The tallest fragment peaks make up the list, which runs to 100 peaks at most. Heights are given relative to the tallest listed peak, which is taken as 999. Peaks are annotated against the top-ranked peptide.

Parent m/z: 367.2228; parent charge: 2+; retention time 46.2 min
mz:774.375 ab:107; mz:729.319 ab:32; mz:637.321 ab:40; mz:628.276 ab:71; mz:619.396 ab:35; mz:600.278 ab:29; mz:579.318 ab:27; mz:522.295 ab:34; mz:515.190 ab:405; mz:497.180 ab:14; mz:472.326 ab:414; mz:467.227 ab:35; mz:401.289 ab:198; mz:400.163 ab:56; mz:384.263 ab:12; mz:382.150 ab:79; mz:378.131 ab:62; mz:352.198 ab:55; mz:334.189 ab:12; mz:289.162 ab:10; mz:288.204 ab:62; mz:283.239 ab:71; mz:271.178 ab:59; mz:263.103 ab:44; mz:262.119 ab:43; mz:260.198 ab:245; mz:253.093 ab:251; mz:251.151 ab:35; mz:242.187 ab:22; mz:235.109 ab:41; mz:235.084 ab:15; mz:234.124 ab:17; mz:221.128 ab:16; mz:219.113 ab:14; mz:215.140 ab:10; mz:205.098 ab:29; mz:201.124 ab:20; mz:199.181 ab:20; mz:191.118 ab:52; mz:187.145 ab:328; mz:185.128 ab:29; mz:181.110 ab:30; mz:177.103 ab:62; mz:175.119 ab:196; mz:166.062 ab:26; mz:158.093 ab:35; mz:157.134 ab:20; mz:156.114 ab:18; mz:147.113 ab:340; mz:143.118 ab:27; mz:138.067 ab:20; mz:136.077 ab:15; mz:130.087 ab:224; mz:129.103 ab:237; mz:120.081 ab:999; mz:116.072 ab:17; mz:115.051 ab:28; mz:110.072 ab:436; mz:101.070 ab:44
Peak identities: y1 (175.119); y2 (288.204); y3 (401.289); y4 (472.326); y5 (619.396); b2 (115.051); b3 (262.119); y1-NH3 (158.093); y2-NH3 (271.178); y3-NH3 (384.263); a3 (234.124); immonium F (120.081)
Interpretation: GGFALLR
Posterior probability: 0.98
PTMs: none; Chemical formula: C34H56N10O8; Theoretical neutral mass: 732.4283 Da; Precursor mass error: +3.8 ppm; Explained intensity: 35%; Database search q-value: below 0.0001; Neutral mass: 732.431 Da

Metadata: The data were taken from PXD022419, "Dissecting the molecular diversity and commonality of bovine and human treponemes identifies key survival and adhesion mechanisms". enzyme=trypsin. The peptides were measured on Q Exactive.